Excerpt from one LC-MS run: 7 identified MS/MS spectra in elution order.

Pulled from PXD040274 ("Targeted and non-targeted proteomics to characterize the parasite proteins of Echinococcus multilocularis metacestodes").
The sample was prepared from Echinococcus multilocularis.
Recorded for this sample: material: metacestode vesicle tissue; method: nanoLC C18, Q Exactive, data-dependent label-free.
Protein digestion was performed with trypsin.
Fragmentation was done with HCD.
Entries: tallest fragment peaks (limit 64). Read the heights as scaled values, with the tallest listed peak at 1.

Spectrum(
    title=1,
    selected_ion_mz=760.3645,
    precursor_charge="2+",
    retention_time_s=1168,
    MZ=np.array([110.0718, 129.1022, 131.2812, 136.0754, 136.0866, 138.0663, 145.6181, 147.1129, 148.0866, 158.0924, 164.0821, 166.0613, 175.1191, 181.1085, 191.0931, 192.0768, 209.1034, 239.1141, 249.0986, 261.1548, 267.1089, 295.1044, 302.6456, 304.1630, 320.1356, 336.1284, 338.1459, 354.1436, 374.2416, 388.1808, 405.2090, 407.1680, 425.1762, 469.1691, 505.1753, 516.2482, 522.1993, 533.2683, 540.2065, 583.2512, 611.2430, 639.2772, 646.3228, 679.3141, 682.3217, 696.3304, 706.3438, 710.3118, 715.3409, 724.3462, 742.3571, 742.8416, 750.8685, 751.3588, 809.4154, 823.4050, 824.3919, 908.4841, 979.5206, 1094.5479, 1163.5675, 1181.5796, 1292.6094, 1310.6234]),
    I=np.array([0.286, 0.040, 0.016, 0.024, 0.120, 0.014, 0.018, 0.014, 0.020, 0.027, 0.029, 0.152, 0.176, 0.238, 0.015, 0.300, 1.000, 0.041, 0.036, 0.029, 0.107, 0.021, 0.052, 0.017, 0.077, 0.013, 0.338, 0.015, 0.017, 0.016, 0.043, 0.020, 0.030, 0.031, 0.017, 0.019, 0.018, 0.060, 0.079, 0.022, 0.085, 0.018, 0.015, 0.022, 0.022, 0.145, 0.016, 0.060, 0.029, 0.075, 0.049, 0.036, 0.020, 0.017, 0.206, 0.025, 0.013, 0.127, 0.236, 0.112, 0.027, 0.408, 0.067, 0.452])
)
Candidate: AHESDAVLYQTER as its M+1 isotope (confident)
Modified residues: none | Elemental formula: C64H99N19O24 | Calculated mass: 1517.7110 Da | Neutral mass: 1518.714 Da (M+1 peak)
Fragment annotation: 175.1191 y1; 304.1630 y2; 405.2090 y3; 533.2683 y4; 696.3304 y5; 809.4154 y6; 908.4841 y7; 979.5206 y8; 1094.5479 y9; 1181.5796 y10; 1310.6234 y11; 724.3462 y12++; 209.1034 b2; 338.1459 b3; 425.1762 b4; 540.2065 b5; 611.2430 b6; 710.3118 b7; 158.0924 y1-NH3; 388.1808 y3-NH3; 1163.5675 y10-H2O; 1292.6094 y11-H2O; 715.3409 y12-H2O++; 191.0931 b2-H2O; 320.1356 b3-H2O; 407.1680 b4-H2O; 522.1993 b5-H2O; 181.1085 a2; 583.2512 a6; 239.1141 int(HE-CO); 249.0986 int(HE-H2O); 267.1089 int(HE); 336.1284 int(HES-H2O); 354.1436 int(HES); 469.1691 int(HESD); 110.0718 imm(H); 136.0754 imm(Y)

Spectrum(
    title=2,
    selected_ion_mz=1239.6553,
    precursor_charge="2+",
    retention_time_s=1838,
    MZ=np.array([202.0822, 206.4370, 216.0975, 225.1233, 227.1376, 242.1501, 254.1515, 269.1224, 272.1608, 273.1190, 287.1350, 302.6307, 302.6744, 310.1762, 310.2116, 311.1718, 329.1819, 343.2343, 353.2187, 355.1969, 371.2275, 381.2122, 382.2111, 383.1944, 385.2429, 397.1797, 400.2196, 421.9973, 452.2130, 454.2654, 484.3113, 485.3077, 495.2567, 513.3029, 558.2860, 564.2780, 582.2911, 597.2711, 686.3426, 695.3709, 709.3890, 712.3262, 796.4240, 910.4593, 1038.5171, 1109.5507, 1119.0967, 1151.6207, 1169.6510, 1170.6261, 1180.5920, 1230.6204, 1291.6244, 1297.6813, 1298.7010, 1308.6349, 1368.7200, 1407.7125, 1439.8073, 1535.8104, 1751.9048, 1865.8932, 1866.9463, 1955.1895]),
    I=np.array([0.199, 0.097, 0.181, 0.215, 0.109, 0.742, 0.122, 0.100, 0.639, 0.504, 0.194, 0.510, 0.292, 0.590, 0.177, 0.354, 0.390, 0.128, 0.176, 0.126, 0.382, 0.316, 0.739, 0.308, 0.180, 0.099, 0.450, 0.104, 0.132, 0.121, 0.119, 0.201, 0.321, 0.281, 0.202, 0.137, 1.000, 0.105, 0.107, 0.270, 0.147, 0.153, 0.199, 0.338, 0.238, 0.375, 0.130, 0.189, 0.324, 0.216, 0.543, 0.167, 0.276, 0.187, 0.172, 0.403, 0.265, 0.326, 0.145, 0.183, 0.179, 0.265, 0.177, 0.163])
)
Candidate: LQSALVNSEKVQAAQNTISNAYK as its M+1 isotope (fairly confident)
Modified residues: none | Elemental formula: C106H177N31O37 | Calculated mass: 2476.2922 Da | Neutral mass: 2477.296 Da (M+1 peak)
Fragment annotation: 310.1762 y2; 381.2122 y3; 495.2567 y4; 582.2911 y5; 695.3709 y6; 796.4240 y7; 910.4593 y8; 1038.5171 y9; 1109.5507 y10; 1180.5920 y11; 1308.6349 y12; 1407.7125 y13; 1535.8104 y14; 1751.9048 y16; 242.1501 b2; 329.1819 b3; 400.2196 b4; 513.3029 b5; 1169.6510 b11; 1439.8073 b14; 564.2780 y5-H2O; 1291.6244 y12-NH3; 225.1233 b2-NH3; 311.1718 b3-H2O; 382.2111 b4-H2O; 383.1944 b4-NH3; 709.3890 b7-NH3; 485.3077 a5; 1230.6204 p-NH3++; 202.0822 int(NS); 216.0975 int(QS); 254.1515 int(SAL-H2O); 269.1224 int(QSA-H2O); 272.1608 int(SAL); 273.1190 int(SNA); 287.1350 int(QSA); 371.2275 int(SALV)

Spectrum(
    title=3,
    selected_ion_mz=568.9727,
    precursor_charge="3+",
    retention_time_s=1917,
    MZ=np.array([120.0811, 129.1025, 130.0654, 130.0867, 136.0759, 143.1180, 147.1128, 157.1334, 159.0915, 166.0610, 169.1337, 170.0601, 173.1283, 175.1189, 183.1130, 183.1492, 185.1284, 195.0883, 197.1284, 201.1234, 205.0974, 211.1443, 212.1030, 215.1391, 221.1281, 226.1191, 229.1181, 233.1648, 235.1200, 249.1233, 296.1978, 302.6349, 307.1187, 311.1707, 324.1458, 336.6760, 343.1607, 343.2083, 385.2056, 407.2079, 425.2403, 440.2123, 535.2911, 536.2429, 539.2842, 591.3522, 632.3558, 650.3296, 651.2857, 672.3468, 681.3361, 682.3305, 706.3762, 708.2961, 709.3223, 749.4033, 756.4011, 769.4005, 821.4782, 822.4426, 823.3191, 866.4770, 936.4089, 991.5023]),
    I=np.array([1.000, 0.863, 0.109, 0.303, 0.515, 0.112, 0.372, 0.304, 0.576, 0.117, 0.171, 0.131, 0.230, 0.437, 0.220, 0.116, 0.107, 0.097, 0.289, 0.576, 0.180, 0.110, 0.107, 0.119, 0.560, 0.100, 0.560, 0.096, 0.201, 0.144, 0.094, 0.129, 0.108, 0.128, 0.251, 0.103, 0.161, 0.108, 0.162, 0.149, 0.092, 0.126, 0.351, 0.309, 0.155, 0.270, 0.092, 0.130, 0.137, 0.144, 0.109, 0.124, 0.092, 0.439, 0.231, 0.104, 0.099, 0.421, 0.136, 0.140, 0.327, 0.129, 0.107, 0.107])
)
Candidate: WHGTGLGLLPHGPSFK as its M+1 isotope (fairly confident)
Modified residues: none | Elemental formula: C81H118N22O19 | Calculated mass: 1702.8944 Da | Neutral mass: 1703.896 Da (M+1 peak)
Fragment annotation: 147.1128 y1; 535.2911 y5; 672.3468 y6; 336.6760 y6++; 769.4005 y7; 385.2056 y7++; 324.1458 b2; 129.1025 y1-H2O; 130.0867 y1-NH3; 120.0811 imm(F); 159.0915 imm(W)

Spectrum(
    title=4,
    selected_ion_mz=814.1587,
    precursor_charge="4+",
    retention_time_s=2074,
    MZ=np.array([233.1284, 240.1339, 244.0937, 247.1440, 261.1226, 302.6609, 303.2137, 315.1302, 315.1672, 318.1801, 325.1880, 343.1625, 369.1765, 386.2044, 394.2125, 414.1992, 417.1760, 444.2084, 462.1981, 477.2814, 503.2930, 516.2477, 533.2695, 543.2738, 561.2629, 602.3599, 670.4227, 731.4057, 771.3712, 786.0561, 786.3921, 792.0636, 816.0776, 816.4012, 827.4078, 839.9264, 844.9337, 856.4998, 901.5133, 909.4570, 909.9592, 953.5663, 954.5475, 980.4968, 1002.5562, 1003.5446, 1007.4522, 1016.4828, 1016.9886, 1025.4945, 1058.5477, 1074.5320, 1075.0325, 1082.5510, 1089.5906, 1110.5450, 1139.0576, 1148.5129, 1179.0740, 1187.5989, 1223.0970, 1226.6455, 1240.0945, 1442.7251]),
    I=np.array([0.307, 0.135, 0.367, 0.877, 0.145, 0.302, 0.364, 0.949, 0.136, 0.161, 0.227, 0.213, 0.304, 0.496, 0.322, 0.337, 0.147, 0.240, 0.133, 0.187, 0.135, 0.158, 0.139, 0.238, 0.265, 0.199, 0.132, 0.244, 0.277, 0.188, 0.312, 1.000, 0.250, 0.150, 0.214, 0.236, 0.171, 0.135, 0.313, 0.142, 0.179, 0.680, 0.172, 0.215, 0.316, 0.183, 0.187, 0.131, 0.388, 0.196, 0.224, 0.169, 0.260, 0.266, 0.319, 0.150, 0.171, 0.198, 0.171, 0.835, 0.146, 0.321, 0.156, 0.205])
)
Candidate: AGADVFVFAPNIQQDHVTDHSTGLEVAEKR as its M+2 isotope (confident)
Modified residues: none | Elemental formula: C142H219N41O47 | Calculated mass: 3250.6007 Da | Neutral mass: 3252.606 Da (M+2 peak)
Fragment annotation: 303.2137 y2; 503.2930 y4; 602.3599 y5; 731.4057 y6; 901.5133 y8; 1002.5562 y9; 1089.5906 y10; 1226.6455 y11; 1442.7251 y13; 839.9264 y15++; 1025.4945 y18++; 1139.0576 y20++; 1187.5989 y21++; 792.0636 y21+++; 1223.0970 y22++; 315.1302 b4; 414.1992 b5; 561.2629 b6; 1016.4828 y18-H2O++; 1016.9886 y18-NH3++; 1179.0740 y21-NH3++; 386.2044 a5; 533.2695 a6; 244.0937 int(QD); 247.1440 int(VF); 318.1801 int(VFA); 325.1880 int(PNI); 343.1625 int(GADV); 394.2125 int(FVF)

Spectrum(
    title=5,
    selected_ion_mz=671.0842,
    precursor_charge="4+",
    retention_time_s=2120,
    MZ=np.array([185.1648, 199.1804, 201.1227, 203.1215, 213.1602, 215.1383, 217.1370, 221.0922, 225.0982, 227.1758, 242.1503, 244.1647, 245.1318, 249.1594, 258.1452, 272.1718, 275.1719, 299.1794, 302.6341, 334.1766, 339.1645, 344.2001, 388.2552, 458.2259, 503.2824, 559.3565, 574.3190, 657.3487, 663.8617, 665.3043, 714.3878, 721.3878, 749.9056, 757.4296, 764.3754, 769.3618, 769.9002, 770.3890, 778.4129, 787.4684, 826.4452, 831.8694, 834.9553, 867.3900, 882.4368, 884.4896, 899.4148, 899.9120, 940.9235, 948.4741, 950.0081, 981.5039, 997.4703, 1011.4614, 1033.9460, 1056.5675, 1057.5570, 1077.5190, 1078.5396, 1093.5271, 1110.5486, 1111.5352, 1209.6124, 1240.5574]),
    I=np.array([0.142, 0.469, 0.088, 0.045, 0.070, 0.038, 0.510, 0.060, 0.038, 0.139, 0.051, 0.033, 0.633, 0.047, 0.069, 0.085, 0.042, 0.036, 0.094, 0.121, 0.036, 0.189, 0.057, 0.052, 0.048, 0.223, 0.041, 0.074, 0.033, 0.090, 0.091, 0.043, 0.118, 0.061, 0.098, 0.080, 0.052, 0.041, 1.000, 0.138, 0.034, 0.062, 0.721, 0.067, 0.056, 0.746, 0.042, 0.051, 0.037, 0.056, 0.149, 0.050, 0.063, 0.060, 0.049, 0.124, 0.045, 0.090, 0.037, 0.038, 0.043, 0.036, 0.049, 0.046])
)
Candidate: LLYGLVSHYQYEHGGGNAFADLQK as its M+1 isotope (fairly confident)
Modified residues: none | Elemental formula: C123H178N32O36 | Calculated mass: 2679.3082 Da | Neutral mass: 2680.308 Da (M+1 peak)
Fragment annotation: 275.1719 y2; 388.2552 y3; 503.2824 y4; 574.3190 y5; 721.3878 y6; 899.4148 y16++; 1011.4614 y18++; 227.1758 b2; 258.1452 y2-NH3; 199.1804 a2; 899.9120 y16++ isotope

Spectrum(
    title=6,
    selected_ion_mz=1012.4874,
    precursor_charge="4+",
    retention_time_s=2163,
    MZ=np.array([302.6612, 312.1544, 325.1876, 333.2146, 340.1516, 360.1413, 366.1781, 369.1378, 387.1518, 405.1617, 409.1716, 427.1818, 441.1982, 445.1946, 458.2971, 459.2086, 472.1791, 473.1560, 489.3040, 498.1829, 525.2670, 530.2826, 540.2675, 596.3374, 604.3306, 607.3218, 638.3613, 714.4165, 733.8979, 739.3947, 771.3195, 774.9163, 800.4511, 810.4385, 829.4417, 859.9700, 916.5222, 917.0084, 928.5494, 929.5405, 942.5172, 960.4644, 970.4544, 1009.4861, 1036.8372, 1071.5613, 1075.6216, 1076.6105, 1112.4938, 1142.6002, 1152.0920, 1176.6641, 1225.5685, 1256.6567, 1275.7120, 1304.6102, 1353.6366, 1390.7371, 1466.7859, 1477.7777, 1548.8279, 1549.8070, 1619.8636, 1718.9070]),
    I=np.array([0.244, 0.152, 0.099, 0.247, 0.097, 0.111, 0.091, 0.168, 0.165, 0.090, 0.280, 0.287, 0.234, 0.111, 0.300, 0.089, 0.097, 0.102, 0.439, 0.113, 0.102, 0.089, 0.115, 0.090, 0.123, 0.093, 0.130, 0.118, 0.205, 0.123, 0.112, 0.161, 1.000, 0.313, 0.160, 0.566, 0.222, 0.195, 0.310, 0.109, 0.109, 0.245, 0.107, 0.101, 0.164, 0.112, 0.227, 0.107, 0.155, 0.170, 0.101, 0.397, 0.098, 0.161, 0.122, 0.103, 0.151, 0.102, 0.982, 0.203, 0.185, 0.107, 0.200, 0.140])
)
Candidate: SSTEENVDLHIQC(cam)TENDNQIVAASDVTFKPVDGVSVK as its M+1 isotope (fairly confident)
Modified residues: carbamidomethylation on C13 | Elemental formula: C170H273N47O65S | Calculated mass: 4044.9222 Da | Neutral mass: 4045.920 Da (M+1 peak)
Fragment annotation: 333.2146 y3; 489.3040 y5; 604.3306 y6; 800.4511 y8; 928.5494 y9; 1075.6216 y10; 1176.6641 y11; 1275.7120 y12; 638.3613 y12++; 1390.7371 y13; 1477.7777 y14; 739.3947 y14++; 1548.8279 y15; 774.9163 y15++; 1619.8636 y16; 810.4385 y16++; 1718.9070 y17; 859.9700 y17++; 916.5222 y18++; 1152.0920 y22++; 405.1617 b4; 1112.4938 b10; 1225.5685 b11; 1353.6366 b12; 387.1518 b4-H2O; 312.1544 int(PVD); 360.1413 int(TEE); 366.1781 int(DLH); 472.1791 int(NDNQ)

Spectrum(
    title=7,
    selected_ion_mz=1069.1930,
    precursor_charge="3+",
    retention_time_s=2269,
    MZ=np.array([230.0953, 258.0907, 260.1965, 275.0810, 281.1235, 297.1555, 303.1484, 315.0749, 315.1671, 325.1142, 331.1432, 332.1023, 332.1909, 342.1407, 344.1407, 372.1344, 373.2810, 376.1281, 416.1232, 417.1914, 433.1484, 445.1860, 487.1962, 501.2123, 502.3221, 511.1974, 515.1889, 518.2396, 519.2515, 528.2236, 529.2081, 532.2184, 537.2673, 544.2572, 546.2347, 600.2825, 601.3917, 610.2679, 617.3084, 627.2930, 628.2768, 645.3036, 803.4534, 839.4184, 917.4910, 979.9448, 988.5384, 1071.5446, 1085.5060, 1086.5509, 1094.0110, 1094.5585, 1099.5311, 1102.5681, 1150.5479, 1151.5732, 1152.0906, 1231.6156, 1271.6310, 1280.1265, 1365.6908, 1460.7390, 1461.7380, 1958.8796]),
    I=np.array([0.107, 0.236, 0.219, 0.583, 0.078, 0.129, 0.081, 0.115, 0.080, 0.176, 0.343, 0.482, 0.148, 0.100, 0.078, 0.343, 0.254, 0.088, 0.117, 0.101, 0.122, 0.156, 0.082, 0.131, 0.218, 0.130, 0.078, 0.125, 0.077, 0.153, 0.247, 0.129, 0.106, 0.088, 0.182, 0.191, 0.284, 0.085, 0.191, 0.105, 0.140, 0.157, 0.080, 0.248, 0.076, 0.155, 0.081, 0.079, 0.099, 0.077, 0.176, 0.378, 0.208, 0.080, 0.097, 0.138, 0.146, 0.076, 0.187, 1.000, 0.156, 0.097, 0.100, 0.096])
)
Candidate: VTNC(cam)GLPC(cam)NPTLRPYPNFNANSDVELLK as its M+2 isotope (confident)
Modified residues: carbamidomethylation on C4 and carbamidomethylation on C8 | Elemental formula: C139H219N39O44S2 | Calculated mass: 3202.5540 Da | Neutral mass: 3204.557 Da (M+2 peak)
Fragment annotation: 260.1965 y2; 373.2810 y3; 502.3221 y4; 601.3917 y5; 803.4534 y7; 917.4910 y8; 988.5384 y9; 1102.5681 y10; 1460.7390 y13; 1094.5585 y19++; 1231.6156 y21++; 1280.1265 y22++; 315.1671 b3; 532.2184 b5; 645.3036 b6; 1271.6310 y22-NH3++; 297.1555 b3-H2O; 515.1889 b5-NH3; 627.2930 b6-H2O; 628.2768 b6-NH3; 1099.5311 b19-H2O++; 617.3084 a6; 331.1432 int(C(cam)GL); 332.1023 int(NC(cam)G); 372.1344 int(PC(cam)N); 376.1281 int(TNC(cam)); 433.1484 int(TNC(cam)G); 445.1860 int(NC(cam)GL); 1461.7380 y13 isotope